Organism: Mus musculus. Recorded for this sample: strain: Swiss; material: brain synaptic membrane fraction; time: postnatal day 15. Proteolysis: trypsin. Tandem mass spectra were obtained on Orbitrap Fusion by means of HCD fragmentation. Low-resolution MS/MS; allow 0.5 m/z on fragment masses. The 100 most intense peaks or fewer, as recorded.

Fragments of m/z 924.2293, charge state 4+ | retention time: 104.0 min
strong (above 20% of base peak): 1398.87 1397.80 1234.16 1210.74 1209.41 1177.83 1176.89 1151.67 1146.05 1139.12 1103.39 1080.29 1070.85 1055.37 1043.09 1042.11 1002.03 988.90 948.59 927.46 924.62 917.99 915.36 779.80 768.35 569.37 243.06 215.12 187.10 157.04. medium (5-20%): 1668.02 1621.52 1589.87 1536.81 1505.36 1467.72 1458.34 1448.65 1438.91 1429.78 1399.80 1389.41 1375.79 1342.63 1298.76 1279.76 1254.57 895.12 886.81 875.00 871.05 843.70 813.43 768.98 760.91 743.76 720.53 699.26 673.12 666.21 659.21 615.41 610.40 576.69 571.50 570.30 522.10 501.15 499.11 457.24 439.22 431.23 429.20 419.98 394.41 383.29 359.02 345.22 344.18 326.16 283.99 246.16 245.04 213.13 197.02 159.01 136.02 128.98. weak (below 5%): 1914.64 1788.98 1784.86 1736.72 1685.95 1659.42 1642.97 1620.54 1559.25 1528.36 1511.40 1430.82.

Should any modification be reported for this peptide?
No reportable modification.

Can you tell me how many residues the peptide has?
31 residues long.

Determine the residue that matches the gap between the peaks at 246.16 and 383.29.
Spacing 137.13 -> histidine (H), residue mass 137.06.

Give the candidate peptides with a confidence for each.
IETLLTEWNKNPDMLFTIHPVDGTFLVWHVK
Confidence in the match: 99%

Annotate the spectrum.
246.16 y2, 383.29 y3, 569.37 y4, 1397.80 y12, 875.00 y15(2+), 948.59 y16(2+), 1070.85 y18(2+), 1176.89 y20(2+), 1151.67 y29(3+), 243.06 b2, 344.18 b3, 457.24 b4, 1342.63 b11, 720.53 b12(2+), 1685.95 b14, 843.70 b14(2+), 1438.91 y24-H2O(2+), 326.16 b3-H2O, 439.22 b4-H2O, 1210.74 b10-H2O, 1536.81 b13-H2O, 215.12 a2, 1080.29 y27(3+) or b18(2+), 159.01 immonium W, 1398.87 y12 13C